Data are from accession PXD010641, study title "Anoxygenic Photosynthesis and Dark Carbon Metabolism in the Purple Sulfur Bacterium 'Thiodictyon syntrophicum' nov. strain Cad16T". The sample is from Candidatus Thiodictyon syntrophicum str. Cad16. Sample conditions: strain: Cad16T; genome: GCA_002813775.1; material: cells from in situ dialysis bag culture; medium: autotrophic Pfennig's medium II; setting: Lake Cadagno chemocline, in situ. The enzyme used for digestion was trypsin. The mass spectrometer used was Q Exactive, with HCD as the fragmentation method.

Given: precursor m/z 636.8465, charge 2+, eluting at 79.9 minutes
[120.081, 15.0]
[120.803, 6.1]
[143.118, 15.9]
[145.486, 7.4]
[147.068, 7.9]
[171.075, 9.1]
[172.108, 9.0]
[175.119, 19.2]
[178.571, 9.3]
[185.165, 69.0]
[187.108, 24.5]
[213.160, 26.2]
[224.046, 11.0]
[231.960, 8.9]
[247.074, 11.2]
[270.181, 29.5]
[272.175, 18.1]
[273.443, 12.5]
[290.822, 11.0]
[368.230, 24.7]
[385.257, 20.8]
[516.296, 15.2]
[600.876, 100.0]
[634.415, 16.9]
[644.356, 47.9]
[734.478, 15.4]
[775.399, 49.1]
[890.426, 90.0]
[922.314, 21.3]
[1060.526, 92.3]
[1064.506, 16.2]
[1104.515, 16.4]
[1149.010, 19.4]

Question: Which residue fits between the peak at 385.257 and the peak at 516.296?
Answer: Observed difference: 131.039. Matching residue: methionine (M). Residue mass: 131.040.

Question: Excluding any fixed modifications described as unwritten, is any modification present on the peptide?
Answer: Modifications to report: none.

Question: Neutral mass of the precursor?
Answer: The m/z less the proton mass (1.00728), all multiplied by 2, is 1271.678 Da.

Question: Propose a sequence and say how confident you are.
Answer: VLGIDMGAMPLR [very high]

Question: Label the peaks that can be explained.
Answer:
  1060.526 y10
  890.426 y8
  185.165 a2
  775.399 y7
  644.356 y6
  270.181 b3
  213.160 b2
  368.230 y3-NH3
  385.257 y3
  175.119 y1
  516.296 y4
  247.074 internal DM